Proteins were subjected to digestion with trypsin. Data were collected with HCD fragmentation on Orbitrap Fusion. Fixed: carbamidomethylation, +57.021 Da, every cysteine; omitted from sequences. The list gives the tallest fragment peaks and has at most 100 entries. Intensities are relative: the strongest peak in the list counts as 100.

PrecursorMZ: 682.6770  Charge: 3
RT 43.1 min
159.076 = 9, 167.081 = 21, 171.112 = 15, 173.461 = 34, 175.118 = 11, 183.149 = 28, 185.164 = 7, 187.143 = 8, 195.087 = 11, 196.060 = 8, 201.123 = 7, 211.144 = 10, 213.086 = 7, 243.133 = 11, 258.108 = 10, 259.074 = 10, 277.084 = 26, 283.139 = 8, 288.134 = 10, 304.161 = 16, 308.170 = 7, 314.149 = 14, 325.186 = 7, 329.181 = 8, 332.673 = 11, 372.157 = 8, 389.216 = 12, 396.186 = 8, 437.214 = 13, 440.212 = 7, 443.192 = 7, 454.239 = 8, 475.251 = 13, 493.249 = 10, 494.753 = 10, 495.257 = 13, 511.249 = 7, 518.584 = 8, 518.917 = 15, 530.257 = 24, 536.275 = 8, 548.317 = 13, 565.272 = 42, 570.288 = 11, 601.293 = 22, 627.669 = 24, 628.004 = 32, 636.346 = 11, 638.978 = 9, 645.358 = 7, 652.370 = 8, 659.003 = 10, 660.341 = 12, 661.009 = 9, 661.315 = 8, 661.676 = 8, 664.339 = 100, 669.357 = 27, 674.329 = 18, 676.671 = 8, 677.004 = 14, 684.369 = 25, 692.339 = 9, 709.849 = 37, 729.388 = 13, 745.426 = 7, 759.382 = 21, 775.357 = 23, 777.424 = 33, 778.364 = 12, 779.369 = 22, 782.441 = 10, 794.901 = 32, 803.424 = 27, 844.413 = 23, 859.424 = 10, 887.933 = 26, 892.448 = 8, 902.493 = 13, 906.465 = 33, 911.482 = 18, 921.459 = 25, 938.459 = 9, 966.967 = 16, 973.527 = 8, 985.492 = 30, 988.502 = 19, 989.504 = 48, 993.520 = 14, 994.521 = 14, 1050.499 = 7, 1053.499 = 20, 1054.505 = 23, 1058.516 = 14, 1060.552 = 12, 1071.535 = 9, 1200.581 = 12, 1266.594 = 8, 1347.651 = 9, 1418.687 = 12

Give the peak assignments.
m/z 175.118: y1 +R
m/z 304.161: y2 +E
m/z 530.257: y4 +PE
m/z 601.293: y5 +A
m/z 729.388: y6 +K
m/z 844.413: y7 +D
m/z 1071.535: y9 +NI
m/z 536.275: y9^2+
m/z 1200.581: y10 +E
m/z 1347.651: y11 +F
m/z 674.329: y11^2+
m/z 1418.687: y12 +A
m/z 709.849: y12^2+
m/z 759.382: y13^2+ +V
m/z 794.901: y14^2+ +A
m/z 859.424: y15^2+ +E
m/z 887.933: y16^2+ +G
m/z 938.459: y17^2+ +T
m/z 966.967: y18^2+ +G
m/z 171.112: b2 +LG
m/z 329.181: b4 +TG
m/z 1054.505: y9-17
m/z 440.212: b5-18
m/z 511.249: b6-18
m/z 676.671: p-18^3+
m/z 677.004: p-17^3+
m/z 258.108: internal GEA
m/z 389.216: internal AVAF

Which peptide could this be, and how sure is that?
LGTGEAVAFENIDKAPEER
Estimated probability: 0.99
Not ruled out: n/a

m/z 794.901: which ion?
The peak at m/z 794.901 belongs to y14^2+, i.e. the last 14 residues (AVAFENIDKAPEER), charge 2+.

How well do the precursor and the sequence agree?
That is an error of +1.3 ppm, since the calculated m/z is 682.6761.

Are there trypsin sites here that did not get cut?
Uncut after K14; total 1.

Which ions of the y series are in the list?
y1, y2, y4, y5, y6, y7, y9, y10, y11, y12, y13, y14, y15, y16, y17 and y18.